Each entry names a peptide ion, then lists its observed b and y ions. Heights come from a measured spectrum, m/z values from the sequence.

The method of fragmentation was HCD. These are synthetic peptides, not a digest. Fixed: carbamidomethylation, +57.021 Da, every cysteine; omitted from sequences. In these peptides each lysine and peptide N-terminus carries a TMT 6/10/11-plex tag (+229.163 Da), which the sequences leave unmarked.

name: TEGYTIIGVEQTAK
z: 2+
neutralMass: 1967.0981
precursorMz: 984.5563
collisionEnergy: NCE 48
m/z,Intensität,Zuordnung
331.218,0.660,b1
376.276,0.660,y1
447.313,0.330,y2
460.260,0.780,b2
517.282,0.780,b3
548.361,0.200,y3
676.419,0.080,y4
680.345,0.900,b4
781.393,1.000,b5
894.477,0.300,b6
904.530,0.040,y6
961.552,0.070,y7
1007.561,0.100,b7
1064.583,0.090,b8

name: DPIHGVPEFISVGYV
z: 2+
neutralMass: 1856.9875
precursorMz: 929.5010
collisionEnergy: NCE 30
m/z,Intensität,Zuordnung
281.150,0.100,y2
338.171,0.060,y3
345.197,0.240,b1
437.239,0.030,y4
442.250,0.010,b2
473.271,0.030,b7++
524.271,0.030,y5
537.793,0.340,b8++
555.334,0.140,b3
611.327,0.640,b9++
637.356,0.010,y6
667.869,0.420,b10++
692.393,0.200,b4
711.385,0.330,b11++
749.414,0.230,b5
760.919,0.040,b12++
789.430,0.360,b13++
848.483,1.000,b6
870.962,0.030,b14++
1010.519,0.040,y9
1074.578,0.050,b8
1221.646,0.050,b9
1334.731,0.050,b10
1421.763,0.020,b11

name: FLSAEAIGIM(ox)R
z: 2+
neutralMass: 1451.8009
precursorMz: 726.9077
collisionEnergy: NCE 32
m/z,Intensität,Zuordnung
175.119,0.730,y1
322.154,0.010,y2
377.239,1.000,b1
490.323,0.560,b2
492.260,0.060,y4
577.355,0.320,b3
605.344,0.030,y5
648.392,0.240,b4
676.381,0.140,y6
777.434,0.760,b5
805.424,0.050,y7
848.472,0.840,b6
876.461,0.060,y8
961.556,0.500,b7
963.493,0.170,y9
1018.577,0.640,b8
1076.577,0.170,y10
1131.661,0.240,b9
1278.697,0.070,b10

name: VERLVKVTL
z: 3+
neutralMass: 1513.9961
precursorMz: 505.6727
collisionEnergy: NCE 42
m/z,Intensität,Zuordnung
132.102,0.280,y1
233.150,0.720,y2
307.695,1.000,b3++
329.239,0.820,b1
364.237,0.120,b4++
413.771,0.120,b5++
458.281,0.760,b2
529.368,0.400,y7++
592.400,0.320,b6++
593.890,0.200,y8++
614.382,0.440,b3
689.476,0.580,y4
788.544,0.280,y5
826.535,0.380,b5
901.628,0.180,y6

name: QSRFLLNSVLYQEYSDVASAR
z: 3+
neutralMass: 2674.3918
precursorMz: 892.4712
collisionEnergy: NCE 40
m/z,Intensität,Zuordnung
120.081,0.190,imm F
175.119,0.490,y1
246.156,0.090,y2
333.188,0.130,y3
358.229,0.050,b1
374.719,0.130,b4++
404.225,0.150,y4
431.261,0.050,b5++
503.294,0.750,y5
544.824,0.450,b7++
588.340,1.000,b8++
618.321,0.110,y6
637.875,0.620,b9++
694.417,0.450,b10++
705.353,0.240,y7
775.948,0.150,b11++
839.978,0.050,b12++
868.416,0.440,y8
904.499,0.100,b13++
997.458,0.360,y9
1088.641,0.080,b7
1125.517,0.300,y10
1175.673,0.220,b8
1274.742,0.120,b9
1288.580,0.390,y11
1387.826,0.070,b10
1401.664,0.130,y12

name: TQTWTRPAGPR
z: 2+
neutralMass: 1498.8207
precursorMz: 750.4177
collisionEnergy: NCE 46
m/z,Intensität,Zuordnung
175.119,1.000,y1
272.172,0.200,y2
329.193,0.200,y3
331.218,0.720,b1
400.230,0.080,y4
459.276,0.760,b2
497.283,0.990,y5
502.280,0.080,b6++
560.324,0.810,b3
663.362,0.070,b10++
746.403,0.380,b4
847.451,0.220,b5

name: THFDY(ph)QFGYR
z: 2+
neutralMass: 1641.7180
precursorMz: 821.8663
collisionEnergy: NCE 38
m/z,Intensität,Zuordnung
175.119,1.000,y1
331.218,0.920,b1
338.182,0.240,y2
395.204,0.430,y3
468.277,0.610,b2
487.205,0.370,b5++
542.272,0.240,y4
551.234,0.460,b6++
615.345,0.260,b3
653.279,0.120,b8++
656.761,0.250,y9++
670.331,0.130,y5
730.372,0.910,b4
913.360,0.860,y6
973.402,0.140,b5
1028.387,0.260,y7
1101.460,0.140,b6
1175.456,0.500,y8
1248.529,0.080,b7
1305.550,0.070,b8
1312.515,0.260,y9
1468.614,0.130,b9

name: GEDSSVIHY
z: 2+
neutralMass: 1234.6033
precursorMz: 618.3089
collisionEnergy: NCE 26
m/z,Intensität,Zuordnung
182.081,0.020,y1
319.140,0.440,y2
432.224,0.040,y3
527.772,0.370,b8++
531.261,0.070,b3
705.325,0.130,b5
804.394,0.510,b6
917.478,1.000,b7

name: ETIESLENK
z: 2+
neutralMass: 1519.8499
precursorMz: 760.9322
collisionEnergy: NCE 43
m/z,Intensität,Zuordnung
359.213,1.000,b1
376.276,0.390,y1
460.260,0.920,b2
490.319,0.420,y2
573.345,0.350,b3
619.361,0.240,y3
702.387,0.580,b4
732.445,0.130,y4
789.419,0.370,b5
819.477,0.180,y5
902.503,0.110,b6
948.520,0.110,y6
1031.546,0.110,b7
1061.604,0.030,y7
1145.589,0.030,b8
1162.652,0.040,y8

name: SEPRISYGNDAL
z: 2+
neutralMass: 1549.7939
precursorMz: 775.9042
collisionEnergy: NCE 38
m/z,Intensität,Zuordnung
132.102,0.030,y1
203.139,0.020,y2
317.202,0.070,b1
446.245,0.310,b2
450.261,0.020,b6++
531.793,0.010,b7++
560.303,0.030,b8++
617.325,0.070,b9++
674.838,1.000,b10++
699.399,0.020,b4
710.357,0.110,b11++
1105.564,0.200,y10
1234.606,0.020,y11
1348.669,0.020,b10

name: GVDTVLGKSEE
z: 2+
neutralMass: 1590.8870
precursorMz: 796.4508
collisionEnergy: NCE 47
m/z,Intensität,Zuordnung
287.192,0.320,b1
386.260,0.150,b2
501.287,1.000,b3
602.335,0.540,b4
701.403,0.280,b5
721.393,0.070,y4
778.414,0.100,y5
814.487,0.070,b6
871.509,0.060,b7
891.498,0.120,y6
1091.615,0.060,y8

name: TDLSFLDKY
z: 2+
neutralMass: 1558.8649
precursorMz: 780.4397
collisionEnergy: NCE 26
m/z,Intensität,Zuordnung
331.218,0.100,b1
446.245,0.510,b2
539.339,1.000,y2
559.329,0.170,b3
646.361,0.140,b4
654.366,0.140,y3
689.903,0.330,b8++
767.450,0.130,y4
793.429,0.120,b5
906.513,0.110,b6
914.518,0.100,y5
1001.551,0.150,y6
1021.540,0.810,b7
1114.635,0.330,y7
1229.661,0.110,y8

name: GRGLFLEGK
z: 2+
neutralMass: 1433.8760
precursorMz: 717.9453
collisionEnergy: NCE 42
m/z,Intensität,Zuordnung
287.192,0.258,b1
376.276,0.500,y1
380.737,0.032,b5++
433.297,1.000,y2
437.279,0.016,b6++
443.293,0.500,b2
500.314,0.129,b3
501.800,0.065,b7++
562.340,0.371,y3
574.853,0.032,y8++
613.398,0.097,b4
675.424,0.258,y4
760.467,0.097,b5
822.492,0.194,y5
873.551,0.065,b6
935.576,0.065,y6
992.598,0.161,y7
1002.593,0.290,b7
1059.615,0.097,b8

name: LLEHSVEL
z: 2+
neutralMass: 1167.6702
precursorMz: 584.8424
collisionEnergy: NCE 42
m/z,Intensität,Zuordnung
132.102,0.040,y1
343.254,0.140,b1
361.724,0.620,b4++
405.240,0.340,b5++
456.338,0.190,b2
519.295,0.010,b7++
585.381,1.000,b3
722.440,0.070,b4
809.472,0.030,b5